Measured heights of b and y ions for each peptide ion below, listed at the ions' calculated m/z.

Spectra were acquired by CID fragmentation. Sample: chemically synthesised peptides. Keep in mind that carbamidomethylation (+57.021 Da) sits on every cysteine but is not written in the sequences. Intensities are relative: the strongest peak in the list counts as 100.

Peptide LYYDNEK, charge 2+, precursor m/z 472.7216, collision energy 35
147.11 1 y1
253.12 1 y4++
277.15 40 b2
334.65 1 y5++
390.20 3 y3
416.18 2 y6++
440.22 3 b3
505.23 9 y4
555.24 1 b4
668.29 100 y5
669.29 58 b5
798.33 1 b6
831.35 14 y6

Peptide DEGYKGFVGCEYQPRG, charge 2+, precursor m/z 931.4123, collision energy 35
302.10 8 b3
329.19 10 y3
448.71 1 b8++
457.25 8 y4
465.16 7 b4
477.22 1 b9++
533.24 1 y9++
557.24 2 b10++
593.26 3 b5
620.32 16 y5
635.29 1 y11++
650.28 7 b6
699.34 23 y12++
703.29 2 b12++
749.36 9 y6
767.32 1 b13++
780.87 12 y13++
797.35 13 b7
809.38 45 y14++
815.85 2 b14++
873.90 87 y15++
893.90 11 b15++
896.41 23 b8
909.39 18 y7
953.44 2 b9
966.41 83 y8
1065.48 42 y9
1113.47 3 b10
1212.55 22 y10
1242.51 9 b11
1269.57 100 y11
1397.66 11 y12
1405.57 4 b12
1533.63 10 b13
1560.73 1 y13
1617.75 1 y14
1630.68 1 b14
1746.79 1 y15

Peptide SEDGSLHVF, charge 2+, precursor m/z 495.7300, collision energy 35
166.09 11 y1
217.08 37 b2
258.15 2 y4++
265.15 6 y2
330.18 23 y6++
332.11 14 b3
363.66 8 b7++
389.13 3 b4
402.21 10 y3
413.19 54 b8++
452.21 3 y8++
476.16 6 b5
515.30 9 y4
589.25 2 b6
602.33 7 y5
659.35 23 y6
726.31 8 b7
774.38 100 y7
825.37 16 b8
903.42 1 y8

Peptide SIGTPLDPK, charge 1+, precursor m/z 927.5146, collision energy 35
359.19 9 y3
456.25 1 b5
472.28 1 y4
569.33 19 y5
670.38 2 y6
684.36 100 b7
727.40 9 y7
781.41 1 b8
840.48 1 y8

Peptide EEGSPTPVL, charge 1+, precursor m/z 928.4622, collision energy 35
316.11 1 b3
328.22 54 y3
403.15 4 b4
429.27 5 y4
500.20 2 b5
526.32 100 y5
601.25 55 b6
613.36 13 y6
670.38 21 y7
698.30 2 b7
797.37 92 b8
799.42 2 y8

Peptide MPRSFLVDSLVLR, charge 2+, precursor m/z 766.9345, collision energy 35
229.10 1 b2
288.20 2 y2
366.70 1 b6++
385.20 3 b3
387.27 1 y3
401.25 1 y7++
472.23 1 b4
473.74 2 b8++
500.36 2 y4
517.26 1 b9++
531.32 1 y9++
573.80 3 b10++
587.39 100 y5
619.30 2 b5
623.34 3 b11++
652.89 27 y11++
701.41 6 y12++
702.41 11 y6
732.39 2 b6
801.48 6 y7
831.45 4 b7
914.57 7 y8
946.48 85 b8
1033.51 3 b9
1061.64 6 y9
1146.60 5 b10
1148.67 18 y10
1245.67 7 b11
1304.77 1 y11
1358.75 8 b12

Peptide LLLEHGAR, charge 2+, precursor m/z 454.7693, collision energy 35
175.12 2 y1
220.62 3 y4++
227.18 34 b2
246.16 1 y2
285.14 32 y5++
303.18 8 y3
340.26 3 b3
341.69 35 y6++
367.71 1 b7++
398.23 14 y7++
440.24 17 y4
469.30 1 b4
569.28 20 y5
606.36 5 b5
663.38 1 b6
682.36 100 y6
734.42 2 b7
795.45 4 y7

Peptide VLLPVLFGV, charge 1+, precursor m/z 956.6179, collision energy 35
322.18 2 y3
326.24 3 b3
423.30 6 b4
435.26 4 y4
522.36 27 b5
534.33 1 y5
631.38 100 y6
635.45 42 b6
744.47 25 y7
782.52 99 b7
839.54 87 b8
857.55 23 y8

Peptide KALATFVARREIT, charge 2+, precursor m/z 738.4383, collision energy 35
233.15 1 y2
313.22 4 b3
316.69 1 b6++
362.19 2 y3
366.23 1 b7++
373.22 2 y6++
384.26 4 b4
485.31 9 b5
496.29 2 y8++
518.29 6 y4
557.85 10 b10++
582.33 4 y10++
622.37 70 b11++
632.38 8 b6
638.87 8 y11++
674.39 12 y12++
674.39 12 y5
678.91 100 b12++
731.45 8 b7
745.43 2 y6
802.48 5 b8
844.50 3 y7
958.58 5 b9
991.57 24 y8
1092.62 2 y9
1114.68 2 b10
1163.65 1 y10
1243.73 2 b11
1276.74 1 y11
1347.77 1 y12
1356.81 1 b12

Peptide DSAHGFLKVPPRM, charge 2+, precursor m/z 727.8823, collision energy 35
203.07 1 b2
274.10 1 b3
306.16 4 y2
308.13 3 b6++
364.22 1 y6++
403.21 3 y3
411.16 6 b4
468.18 6 b5
478.25 1 b9++
494.29 3 y8++
500.26 100 y4
522.80 4 y9++
575.31 3 b11++
591.33 24 y10++
599.33 24 y5
615.25 25 b6
626.85 9 y11++
653.36 29 b12++
670.37 73 y12++
728.34 1 b7
840.51 20 y7
856.43 16 b8
955.50 25 b9
987.58 10 y8
1044.60 26 y9
1052.55 1 b10
1149.61 1 b11
1181.66 3 y10
1252.70 1 y11
1305.71 1 b12
1339.73 1 y12

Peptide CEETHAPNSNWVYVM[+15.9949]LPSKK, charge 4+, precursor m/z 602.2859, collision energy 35
230.15 2 y4++
240.48 2 y6+++
275.21 3 y2
286.69 2 y5++
290.08 10 b2
329.12 29 b5++
360.21 7 y6++
362.24 1 y3
364.64 29 b6++
409.74 7 y7++
413.16 4 b7++
419.12 6 b3
459.29 28 y4
470.18 13 b8++
491.28 28 y8++
513.70 8 b9++
540.81 11 y9++
560.29 82 y14+++
570.72 18 b10++
572.38 35 y5
629.66 11 y16+++
633.85 11 y10++
657.23 13 b5
663.76 47 b11++
690.87 10 y11++
706.35 31 y18+++
713.30 23 b12++
719.41 29 y6
728.27 21 b6
734.39 16 y12++
749.37 25 y19+++
754.01 11 b19+++
791.41 35 y13++
794.83 12 b13++
818.48 19 y7
825.32 3 b7
839.93 100 y14++
844.36 7 b14++
875.45 9 y15++
917.88 13 b15++
939.36 2 b8
974.42 3 b16++
981.54 26 y8
994.51 2 y17++
1026.39 1 b9
1066.46 1 b18++
1080.61 3 y9
1123.55 1 y19++
1140.44 2 b10
1266.69 1 y10
1326.52 1 b11
1588.65 1 b13

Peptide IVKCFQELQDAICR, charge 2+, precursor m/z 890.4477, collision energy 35
335.15 7 y2
341.25 1 b3
438.22 1 y7++
448.23 5 y3
453.23 1 b7++
501.29 8 b4
519.27 27 y4
631.32 1 b10++
634.30 14 y5
640.31 1 y10++
648.35 4 b5
666.83 1 b11++
720.32 3 y11++
723.38 1 b12++
762.36 18 y6
776.41 8 b6
784.37 100 y12++
803.39 1 b13++
833.91 7 y13++
875.44 20 y7
905.45 4 b7
1004.48 19 y8
1018.54 8 b8
1132.54 16 y9
1146.60 6 b9
1261.62 19 b10
1279.61 23 y10
1332.66 4 b11
1439.64 29 y11
1445.75 6 b12
1567.74 3 y12
1605.78 2 b13
1666.80 1 y13

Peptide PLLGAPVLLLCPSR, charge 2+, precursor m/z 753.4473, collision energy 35
211.14 1 b2
262.15 1 y2
324.23 5 b3
359.20 7 y3
381.25 3 b4
452.29 26 b5
479.28 1 y8++
519.23 18 y4
527.81 3 y9++
549.34 1 b6
563.33 1 y10++
591.84 1 y11++
632.32 11 y5
648.38 11 y12++
648.41 11 b7
704.92 1 y13++
745.40 10 y6
761.49 2 b8
858.49 7 y7
874.58 7 b9
957.55 2 y8
987.66 10 b10
1054.61 100 y9
1125.64 7 y10
1147.69 6 b11
1182.67 19 y11
1295.75 12 y12
1331.78 1 b13
1408.83 1 y13

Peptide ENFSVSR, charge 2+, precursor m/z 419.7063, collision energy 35
175.12 4 y1
244.09 4 b2
262.15 100 y2
298.16 8 y5++
355.19 1 y6++
361.22 26 y3
391.16 3 b3
448.25 31 y4
478.19 1 b4
577.26 1 b5
595.32 14 y5
664.29 1 b6
709.36 1 y6